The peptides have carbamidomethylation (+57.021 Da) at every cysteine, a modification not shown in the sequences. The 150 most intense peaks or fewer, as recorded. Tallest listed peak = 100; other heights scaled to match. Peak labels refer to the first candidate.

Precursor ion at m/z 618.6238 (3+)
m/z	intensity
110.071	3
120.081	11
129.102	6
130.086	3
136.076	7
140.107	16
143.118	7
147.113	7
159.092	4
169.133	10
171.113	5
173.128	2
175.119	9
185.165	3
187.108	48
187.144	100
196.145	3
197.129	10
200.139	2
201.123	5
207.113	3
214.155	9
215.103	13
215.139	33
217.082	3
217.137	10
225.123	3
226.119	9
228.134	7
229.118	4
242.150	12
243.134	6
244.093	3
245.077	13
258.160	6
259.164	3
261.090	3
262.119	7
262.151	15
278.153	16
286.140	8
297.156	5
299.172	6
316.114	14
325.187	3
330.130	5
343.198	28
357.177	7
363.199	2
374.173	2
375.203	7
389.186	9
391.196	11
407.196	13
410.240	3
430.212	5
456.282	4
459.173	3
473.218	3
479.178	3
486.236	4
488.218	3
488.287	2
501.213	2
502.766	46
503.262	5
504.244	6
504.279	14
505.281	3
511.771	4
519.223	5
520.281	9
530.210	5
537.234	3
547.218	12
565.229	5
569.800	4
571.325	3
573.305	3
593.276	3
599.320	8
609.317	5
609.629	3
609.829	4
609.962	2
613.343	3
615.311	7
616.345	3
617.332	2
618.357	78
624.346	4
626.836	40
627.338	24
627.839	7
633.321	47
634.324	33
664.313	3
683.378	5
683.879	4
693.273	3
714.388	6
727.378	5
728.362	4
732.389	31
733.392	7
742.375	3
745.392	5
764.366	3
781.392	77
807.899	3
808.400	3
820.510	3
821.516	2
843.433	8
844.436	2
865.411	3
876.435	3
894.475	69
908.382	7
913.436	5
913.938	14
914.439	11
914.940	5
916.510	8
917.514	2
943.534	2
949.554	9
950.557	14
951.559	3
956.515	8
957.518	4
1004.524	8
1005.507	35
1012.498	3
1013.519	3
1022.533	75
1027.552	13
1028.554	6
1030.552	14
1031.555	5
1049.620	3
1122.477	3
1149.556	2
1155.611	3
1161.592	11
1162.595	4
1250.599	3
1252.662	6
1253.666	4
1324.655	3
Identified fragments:
* 175.119 = y1 +R
* 262.151 = y2 +S
* 391.196 = y3 +E
* 504.279 = y4 +L
* 633.321 = y5 +E
* 732.389 = y6 +V
* 916.510 = y7 +K[Propionyl]
* 1030.552 = y8 +N
* 1161.592 = y9 +M
* 1324.655 = y10 +Y
* 215.103 = b2 +DV
* 330.130 = b3 +D
* 459.173 = b4 +E
* 530.210 = b5 +A
* 693.273 = b6 +Y
* 1122.477 = b9 +MNK[Propionyl]
* 615.311 = y5-H2O
* 1013.519 = y8-NH3
* 187.108 = a2
* 316.114 = int. DEA
* 430.212 = int. MNK[Propionyl]
* 479.178 = int. DEAY
* 593.276 = int. YMNK[Propionyl]
* 136.076 = imm(Y)
* 505.281 = y4 M+1
* 634.324 = y5 M+1
* 733.392 = y6 M+1
* 917.514 = y7 M+1
* 1031.555 = y8 M+1
* 1162.595 = y9 M+1
Sequence: DVDEAYMNK[Propionyl]VELESR - 0.90
Monoisotopic mass: 1852.8513 Da | Precursor error: -0.9 ppm | Share of listed intensity explained: 22% | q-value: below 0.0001 | Species: Homo sapiens | Order not fixed by the main ion series: D1-V2

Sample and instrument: Species listed for the study: Escherichia coli and Homo sapiens. The sample: strain: A549; material: cells; treatment: 4% formaldehyde fixation; dose: 1 mM labeling reagent; time: 30 min labeling; medium: Ham's F-12K with 10% FBS. Peptides were produced with trypsin as the protease. Instrument: Orbitrap Eclipse (fragmentation by HCD).